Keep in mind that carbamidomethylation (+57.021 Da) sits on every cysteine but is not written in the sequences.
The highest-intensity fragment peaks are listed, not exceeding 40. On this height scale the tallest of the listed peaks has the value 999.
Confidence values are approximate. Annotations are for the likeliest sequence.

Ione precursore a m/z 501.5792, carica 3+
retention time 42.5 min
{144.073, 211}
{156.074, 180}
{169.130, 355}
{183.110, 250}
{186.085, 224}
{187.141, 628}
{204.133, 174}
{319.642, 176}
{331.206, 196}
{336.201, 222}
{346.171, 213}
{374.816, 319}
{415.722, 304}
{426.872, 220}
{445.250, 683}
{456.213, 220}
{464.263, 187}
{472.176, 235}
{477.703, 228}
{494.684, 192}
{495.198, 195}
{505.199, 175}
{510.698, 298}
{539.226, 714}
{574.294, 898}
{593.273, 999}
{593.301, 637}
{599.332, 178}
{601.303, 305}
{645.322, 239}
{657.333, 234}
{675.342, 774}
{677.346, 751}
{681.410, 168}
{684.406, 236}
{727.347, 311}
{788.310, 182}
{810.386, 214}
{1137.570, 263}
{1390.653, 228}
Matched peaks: 331.21 (y3); 336.20 (b3); 445.25 (y4); 456.21 (b8-H2O++); 574.29 (y5); 657.33 (y6-H2O); 675.34 (y6); 727.35 (b6); 810.39 (b7-H2O)
Assignment: VVHFDETTENGVR - confident
Elemental formula: C64H99N19O23; Precursor error: -0.2 ppm; Share of listed intensity explained: 28%; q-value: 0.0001; Protein: Predicted metal-binding protein (CSP5_1806, A0A1N5WFV7)

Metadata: The sample was taken from Cuniculiplasma divulgatum. Sample details: strain: S5 (JCM 30642T); material: cells; medium: modified DSMZ medium 88. The protease used was trypsin.